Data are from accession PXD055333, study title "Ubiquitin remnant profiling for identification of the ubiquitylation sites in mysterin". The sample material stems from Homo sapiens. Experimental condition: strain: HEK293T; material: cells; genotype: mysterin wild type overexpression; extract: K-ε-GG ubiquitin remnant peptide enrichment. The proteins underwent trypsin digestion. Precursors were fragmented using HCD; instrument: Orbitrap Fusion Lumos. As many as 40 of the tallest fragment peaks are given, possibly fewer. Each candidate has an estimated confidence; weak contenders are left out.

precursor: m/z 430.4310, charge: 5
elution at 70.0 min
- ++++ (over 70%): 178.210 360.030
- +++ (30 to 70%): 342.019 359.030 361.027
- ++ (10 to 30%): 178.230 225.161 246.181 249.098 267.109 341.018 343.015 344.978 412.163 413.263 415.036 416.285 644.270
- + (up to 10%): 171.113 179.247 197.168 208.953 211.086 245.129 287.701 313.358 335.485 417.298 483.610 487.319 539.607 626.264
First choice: EHYVDLK(+114.04)DRPFFAGLVK, probability 90%
Modifications: a diglycine remnant of ubiquitin on K7
Elemental formula: C100H150N26O27
Calculated monoisotopic mass: 2147.1164 Da
Precursor error: +1.0 ppm
Explained intensity: 20%
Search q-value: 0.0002
Neutral mass: 2147.119 Da
Ion assignments: 246.181 -> y2 | 416.285 -> y4 | 487.319 -> y5 | 267.109 -> b2 | 644.270 -> b5 | 249.098 -> b2-H2O | 412.163 -> b3-H2O | 626.264 -> b5-H2O